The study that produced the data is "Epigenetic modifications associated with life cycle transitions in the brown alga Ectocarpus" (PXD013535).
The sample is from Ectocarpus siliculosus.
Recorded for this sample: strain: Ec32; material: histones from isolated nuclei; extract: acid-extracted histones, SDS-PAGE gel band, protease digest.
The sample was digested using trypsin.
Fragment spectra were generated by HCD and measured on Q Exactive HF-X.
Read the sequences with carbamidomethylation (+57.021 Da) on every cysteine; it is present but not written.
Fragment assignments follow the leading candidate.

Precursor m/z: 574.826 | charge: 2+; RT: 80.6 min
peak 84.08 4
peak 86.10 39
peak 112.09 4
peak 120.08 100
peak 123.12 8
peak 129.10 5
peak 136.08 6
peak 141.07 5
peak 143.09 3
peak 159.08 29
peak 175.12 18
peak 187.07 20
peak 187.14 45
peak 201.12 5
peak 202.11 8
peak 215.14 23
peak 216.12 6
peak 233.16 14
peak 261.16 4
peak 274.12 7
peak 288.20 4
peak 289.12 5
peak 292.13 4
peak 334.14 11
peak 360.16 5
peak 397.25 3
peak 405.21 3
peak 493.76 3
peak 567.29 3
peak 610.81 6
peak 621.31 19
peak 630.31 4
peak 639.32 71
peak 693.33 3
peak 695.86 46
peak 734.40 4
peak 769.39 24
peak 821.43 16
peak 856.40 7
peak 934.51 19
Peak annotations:
* 175.12 = y1+ +R
* 621.31 = y4+ +PWY
* 734.40 = y5+ +L
* 821.43 = y6+ +S
* 934.51 = y7+ +L
* 215.14 = b2+ +TL
* 397.25 = b4-H2O+
* 187.14 = a2+
* 86.10 = imm. L/I
* 112.09 = imm. R-NH3
* 136.08 = imm. Y
Possible sequences:
* TLLSLPWYR (confidence 99%)
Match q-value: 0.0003
Protein match: phosphoenolpyruvate carboxylase (PPC, D8LTN1)
Measured neutral mass: 1147.637 Da